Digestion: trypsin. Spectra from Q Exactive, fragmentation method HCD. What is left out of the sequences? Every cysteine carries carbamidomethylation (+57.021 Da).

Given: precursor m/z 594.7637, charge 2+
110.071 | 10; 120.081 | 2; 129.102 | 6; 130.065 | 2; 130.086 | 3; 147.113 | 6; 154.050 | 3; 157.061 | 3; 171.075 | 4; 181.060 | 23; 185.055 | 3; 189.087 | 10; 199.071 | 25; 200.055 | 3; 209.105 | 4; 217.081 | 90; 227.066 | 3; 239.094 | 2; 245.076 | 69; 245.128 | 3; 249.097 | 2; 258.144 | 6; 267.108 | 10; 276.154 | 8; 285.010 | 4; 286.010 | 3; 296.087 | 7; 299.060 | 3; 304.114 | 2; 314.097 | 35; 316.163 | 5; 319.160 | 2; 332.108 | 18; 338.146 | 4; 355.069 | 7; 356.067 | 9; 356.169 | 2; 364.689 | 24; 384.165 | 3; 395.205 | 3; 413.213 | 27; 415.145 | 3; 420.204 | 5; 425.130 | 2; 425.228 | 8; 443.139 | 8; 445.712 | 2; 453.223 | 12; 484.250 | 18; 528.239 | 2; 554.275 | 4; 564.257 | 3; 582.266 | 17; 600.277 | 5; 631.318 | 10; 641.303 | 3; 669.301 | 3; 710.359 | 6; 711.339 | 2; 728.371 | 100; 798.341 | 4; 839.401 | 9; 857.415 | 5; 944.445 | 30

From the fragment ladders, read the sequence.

Charge 2+ and m/z 594.7637 put the neutral mass of the precursor at 1187.513 Da.

y series, C-terminal residue first, counted from water plus a proton (19.018):
y1 147.113: +128.095 = K
y2 276.154: +129.041 = E
y3 413.213: +137.059 = H
y4 484.250: +71.037 = A
y5 631.318: +147.068 = F
y6 728.371: +97.053 = P
y7 857.415: +129.044 = E
y8 944.445: +87.030 = S
Step from the last y ion to MH+: 244.08 = possibly D + E, or M(+15.99) + P (order not shown)

The b series is read from the N-terminus and starts from a proton (1.007):
b2 245.076: +244.069 = possibly D + E, or M(+15.99) + P (order not shown)
b3 332.108: +87.032 = S

So far the sequence reads [244.069 Da]SEPFAHEK, with masses in place of the unread parts.

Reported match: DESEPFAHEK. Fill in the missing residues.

DE weighs 244.070, for the gap of 244.069.
The whole peptide comes to 1187.509 Da, against 1187.513 measured.

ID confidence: very strong, 99%
Peak assignments:
110.071  immonium H
120.081  immonium F
129.102  y1-H2O+
130.086  y1-NH3+
147.113  y1+
209.105  AH internal
217.081  a2+
227.066  b2-H2O+
245.076  b2+
245.128  PF internal
249.097  HE-H2O internal
258.144  y2-H2O+
267.108  HE internal
276.154  y2+
304.114  a3+
314.097  b3-H2O+
316.163  y5++
332.108  b3+
338.146  AHE internal
356.169  FAH internal
364.689  y6++
395.205  y3-H2O+
413.213  y3+
420.204  y7-H2O++
443.139  b4-H2O+
453.223  PFAH internal
484.250  y4+
528.239  y9-H2O++
582.266  PFAHE internal
631.318  y5+
710.359  y6-H2O+
711.339  y6-NH3+
728.371  y6+
839.401  y7-H2O+
857.415  y7+
944.445  y8+